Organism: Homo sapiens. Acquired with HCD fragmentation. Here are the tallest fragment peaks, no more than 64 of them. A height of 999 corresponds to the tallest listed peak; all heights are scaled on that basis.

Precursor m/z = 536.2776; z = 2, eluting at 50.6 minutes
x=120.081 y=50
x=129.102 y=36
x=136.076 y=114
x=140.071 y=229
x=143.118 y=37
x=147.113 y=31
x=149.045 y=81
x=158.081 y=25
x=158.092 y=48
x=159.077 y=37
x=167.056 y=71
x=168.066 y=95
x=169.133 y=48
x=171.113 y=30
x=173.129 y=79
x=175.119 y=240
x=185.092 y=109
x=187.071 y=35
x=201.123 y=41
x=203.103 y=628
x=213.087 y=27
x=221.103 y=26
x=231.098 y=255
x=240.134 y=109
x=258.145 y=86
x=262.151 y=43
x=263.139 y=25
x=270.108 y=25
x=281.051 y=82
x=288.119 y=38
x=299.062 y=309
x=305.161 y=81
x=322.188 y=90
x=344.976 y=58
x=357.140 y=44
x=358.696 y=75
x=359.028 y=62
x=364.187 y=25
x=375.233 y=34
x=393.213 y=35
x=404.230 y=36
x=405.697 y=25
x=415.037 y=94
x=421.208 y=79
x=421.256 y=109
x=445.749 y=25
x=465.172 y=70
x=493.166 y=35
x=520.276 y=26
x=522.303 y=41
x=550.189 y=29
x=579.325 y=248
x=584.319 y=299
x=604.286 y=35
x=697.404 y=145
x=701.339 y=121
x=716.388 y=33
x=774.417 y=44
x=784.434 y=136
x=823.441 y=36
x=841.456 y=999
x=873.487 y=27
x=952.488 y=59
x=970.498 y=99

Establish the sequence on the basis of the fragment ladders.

With a charge of 2+, the precursor at m/z 536.2776 amounts to 1070.541 Da as a neutral molecule.

y ladder as read from the C-terminus, with water plus a proton (19.018) as the base:
y1 175.119: +156.101 = R
y2 322.188: +147.069 = F
y3 421.256: +99.068 = V
y4 584.319: +163.063 = Y
y5 697.404: +113.085 = L/I
y6 784.434: +87.030 = S
y7 841.456: +57.022 = G
y8 970.498: +129.042 = E
Subtract the last y ion from the whole peptide (MH+): 101.05 = T

b-ion series, N-terminus onward, starting at 1.007 (a proton):
b2 231.098: +230.091 = possibly E + T, or M + V (order not shown)
b3 288.119: +57.021 = G

Peptide matched to the spectrum: TEGSLYVFR, computed mass 1070.540 Da. The masses do not tell L from I, so that choice is not read from the ladders.

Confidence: 0.99
Interpreted peaks:
- 175.119: y1
- 322.188: y2
- 421.256: y3
- 584.319: y4
- 697.404: y5
- 784.434: y6
- 841.456: y7
- 970.498: y8
- 231.098: b2
- 288.119: b3
- 158.092: y1-NH3
- 305.161: y2-NH3
- 404.230: y3-NH3
- 823.441: y7-H2O
- 952.488: y8-H2O
- 213.087: b2-H2O
- 270.108: b3-H2O
- 357.140: b4-H2O
- 203.103: a2
- 159.077: internal EG-CO
- 173.129: internal SL-CO
- 187.071: internal EG
- 201.123: internal SL
- 240.134: internal GSL-H2O
- 258.145: internal GSL
- 263.139: internal YV
- 364.187: internal SLY
- 421.208: internal GSLY
- 120.081: imm(F)
- 136.076: imm(Y)